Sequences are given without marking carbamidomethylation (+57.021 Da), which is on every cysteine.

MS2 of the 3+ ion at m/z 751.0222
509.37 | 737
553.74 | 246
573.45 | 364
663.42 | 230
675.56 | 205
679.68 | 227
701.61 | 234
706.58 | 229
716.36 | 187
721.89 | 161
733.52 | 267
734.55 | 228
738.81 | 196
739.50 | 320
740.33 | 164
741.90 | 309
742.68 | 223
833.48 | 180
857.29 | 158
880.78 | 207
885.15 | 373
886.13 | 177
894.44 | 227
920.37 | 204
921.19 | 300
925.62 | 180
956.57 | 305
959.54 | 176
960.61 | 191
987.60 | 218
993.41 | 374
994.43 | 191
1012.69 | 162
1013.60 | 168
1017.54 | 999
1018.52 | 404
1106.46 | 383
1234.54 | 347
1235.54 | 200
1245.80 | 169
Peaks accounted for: 663.42 -> y6; 833.48 -> y8 +GI; 920.37 -> y9 +S; 1017.54 -> y10 +P; 509.37 -> y10²⁺; 573.45 -> y11²⁺ +Q; 679.68 -> y13²⁺ +VI; 894.44 -> b8; 993.41 -> b9 +V; 1106.46 -> b10 +I; 553.74 -> b10²⁺; 1234.54 -> b11 +Q; 738.81 -> b14²⁺ +PSG; 994.43 -> b9 13C; 1018.52 -> y10 13C; 1235.54 -> b11 13C
Putative peptide: DYDGSVEQVIQPSGIDWGGTK
Posterior probability: 90%
Close rivals: n/a
Modifications: none
Molecular formula: C98H147N25O36
Monoisotopic mass: 2250.0441 Da
Cleavages seen: 8 of 20
Order taken from the database: D1-Q8, D16-K21

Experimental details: Sample from Magallana gigas. The sample: material: gill mitochondria; extract: phosphoprotein-enriched mitochondrial proteins. The proteins underwent trypsin digestion. Expect fragment mass errors of up to 0.5 m/z.